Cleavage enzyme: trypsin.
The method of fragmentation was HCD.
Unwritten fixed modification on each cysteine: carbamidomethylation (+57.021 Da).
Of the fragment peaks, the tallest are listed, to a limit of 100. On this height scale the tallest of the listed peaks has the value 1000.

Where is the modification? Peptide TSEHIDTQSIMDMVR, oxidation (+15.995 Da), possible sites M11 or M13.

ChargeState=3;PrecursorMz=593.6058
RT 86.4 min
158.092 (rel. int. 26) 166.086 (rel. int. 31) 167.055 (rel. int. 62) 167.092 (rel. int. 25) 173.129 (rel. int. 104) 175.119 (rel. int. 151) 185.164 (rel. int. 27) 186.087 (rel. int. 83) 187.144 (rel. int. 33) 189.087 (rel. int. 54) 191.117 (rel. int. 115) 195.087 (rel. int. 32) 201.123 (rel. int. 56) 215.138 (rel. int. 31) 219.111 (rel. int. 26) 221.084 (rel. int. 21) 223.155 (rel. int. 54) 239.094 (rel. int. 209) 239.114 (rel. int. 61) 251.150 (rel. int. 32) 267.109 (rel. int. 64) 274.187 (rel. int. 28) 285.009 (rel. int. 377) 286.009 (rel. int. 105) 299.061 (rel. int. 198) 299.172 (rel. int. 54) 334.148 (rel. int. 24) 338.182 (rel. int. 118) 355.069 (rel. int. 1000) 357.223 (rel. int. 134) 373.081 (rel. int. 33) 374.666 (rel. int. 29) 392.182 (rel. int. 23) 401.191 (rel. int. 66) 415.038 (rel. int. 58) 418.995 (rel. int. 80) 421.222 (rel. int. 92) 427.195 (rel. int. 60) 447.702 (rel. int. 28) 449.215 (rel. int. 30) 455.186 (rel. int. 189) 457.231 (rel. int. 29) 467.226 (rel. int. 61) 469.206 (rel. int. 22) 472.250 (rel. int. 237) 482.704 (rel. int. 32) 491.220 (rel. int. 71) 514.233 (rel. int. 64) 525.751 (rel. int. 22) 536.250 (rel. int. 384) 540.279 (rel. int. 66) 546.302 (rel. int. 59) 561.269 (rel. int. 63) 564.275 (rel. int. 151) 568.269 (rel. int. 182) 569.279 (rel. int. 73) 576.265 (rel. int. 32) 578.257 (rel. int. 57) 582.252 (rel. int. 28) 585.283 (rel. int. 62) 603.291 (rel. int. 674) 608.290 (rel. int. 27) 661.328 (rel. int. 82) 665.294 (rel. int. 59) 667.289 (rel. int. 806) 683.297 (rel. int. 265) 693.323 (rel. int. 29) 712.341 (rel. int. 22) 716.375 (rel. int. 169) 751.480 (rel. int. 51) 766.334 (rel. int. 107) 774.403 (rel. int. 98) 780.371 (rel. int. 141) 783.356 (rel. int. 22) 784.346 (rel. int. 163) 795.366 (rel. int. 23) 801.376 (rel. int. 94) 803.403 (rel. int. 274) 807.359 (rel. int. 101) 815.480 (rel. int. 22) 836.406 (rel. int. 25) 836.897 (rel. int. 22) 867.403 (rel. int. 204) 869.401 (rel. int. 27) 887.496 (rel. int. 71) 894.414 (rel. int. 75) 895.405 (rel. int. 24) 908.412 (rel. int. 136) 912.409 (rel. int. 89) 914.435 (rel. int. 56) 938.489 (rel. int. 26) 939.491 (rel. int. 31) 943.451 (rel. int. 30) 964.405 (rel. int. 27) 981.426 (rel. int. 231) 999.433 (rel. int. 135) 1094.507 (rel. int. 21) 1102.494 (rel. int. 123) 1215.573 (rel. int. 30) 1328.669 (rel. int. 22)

The modification is assigned to M13: TSEHIDTQSIMDM[+15.9949]VR. On the basis of y3 at 421.222 and y4 at 536.250, the site that fits is M13, not M11.

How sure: 99%
Assigned peaks: 175.12 = y1; 274.19 = y2; 421.22 = y3; 536.25 = y4; 667.29 = y5; 334.15 = y5++; 780.37 = y6; 867.40 = y7; 189.09 = b2; 455.19 = b4; 568.27 = b5; 683.30 = b6; 784.35 = b7; 912.41 = b8; 999.43 = b9; 158.09 = y1-NH3; 357.22 = y3-CH4SO; 472.25 = y4-CH4SO; 603.29 = y5-CH4SO; 716.38 = y6-CH4SO; 803.40 = y7-CH4SO; 665.29 = b6-H2O; 766.33 = b7-H2O; 447.70 = b8-H2O++; 981.43 = b9-H2O; 491.22 = b9-H2O++; 1094.51 = b10-H2O; 427.20 = a4; 540.28 = a5
Likely also present: FAQTHIDEVIIGHTNEPEYR [z=4] - 219.11 = b2; 338.18 = y2; 467.23 = y3; 564.28 = y4; 693.32 = y5; 807.36 = y6; 908.41 = y7; 1102.49 = y9; 1215.57 = y10